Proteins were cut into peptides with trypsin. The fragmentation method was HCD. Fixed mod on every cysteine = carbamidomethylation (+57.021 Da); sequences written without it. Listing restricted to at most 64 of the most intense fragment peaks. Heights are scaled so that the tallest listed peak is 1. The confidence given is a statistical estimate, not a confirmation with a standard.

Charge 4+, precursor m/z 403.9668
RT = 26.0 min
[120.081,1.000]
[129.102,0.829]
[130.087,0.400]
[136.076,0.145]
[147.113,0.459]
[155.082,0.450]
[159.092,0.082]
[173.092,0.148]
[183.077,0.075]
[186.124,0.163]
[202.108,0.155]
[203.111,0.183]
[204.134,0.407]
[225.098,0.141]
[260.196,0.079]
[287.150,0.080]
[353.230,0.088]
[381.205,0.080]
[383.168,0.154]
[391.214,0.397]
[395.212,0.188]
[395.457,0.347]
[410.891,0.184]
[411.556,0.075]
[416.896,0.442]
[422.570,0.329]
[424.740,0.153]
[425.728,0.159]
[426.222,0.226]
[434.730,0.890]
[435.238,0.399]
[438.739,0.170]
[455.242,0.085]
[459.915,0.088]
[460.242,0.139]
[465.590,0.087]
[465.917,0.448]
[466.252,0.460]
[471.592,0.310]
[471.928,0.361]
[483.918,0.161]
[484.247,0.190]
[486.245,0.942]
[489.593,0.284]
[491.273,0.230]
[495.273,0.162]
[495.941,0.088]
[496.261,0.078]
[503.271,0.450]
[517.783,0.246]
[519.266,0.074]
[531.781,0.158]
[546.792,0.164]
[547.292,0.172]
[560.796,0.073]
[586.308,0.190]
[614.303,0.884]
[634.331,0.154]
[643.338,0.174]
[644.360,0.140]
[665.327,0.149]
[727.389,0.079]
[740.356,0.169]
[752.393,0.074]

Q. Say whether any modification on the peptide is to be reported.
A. No, none to report.

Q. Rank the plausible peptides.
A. EAFRQLSHRFHGK
Probability correct: 99%
Could also be: none in contention

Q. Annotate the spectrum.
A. 147.113 is y_1; 204.134 is y_2; 644.360 is y_5; 391.214 is y_6++; 434.730 is y_7++; 491.273 is y_8++; 422.570 is y_10+++; 471.592 is y_11+++; 495.273 is y_12+++; 129.102 is y_1-H2O; 130.087 is y_1-NH3; 186.124 is y_2-H2O; 425.728 is y_7-H2O++; 426.222 is y_7-NH3++; 546.792 is y_9-NH3++; 183.077 is b_2-H2O; 486.245 is b_4-H2O; 614.303 is b_5-H2O; 727.389 is b_6-H2O; 173.092 is a_2; 225.098 is internal SH; 503.271 is internal AFRQ; 120.081 is imm F; 471.928 is y_11+++ isotope; 547.292 is y_9-NH3++ isotope

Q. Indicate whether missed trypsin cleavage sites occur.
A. The missed-cleavage count is 2, with no cut after R4 and R9.

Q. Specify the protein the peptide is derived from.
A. U4/U6.U5 tri-snRNP-associated protein 1 (SART1, O43290), residues 724 to 736.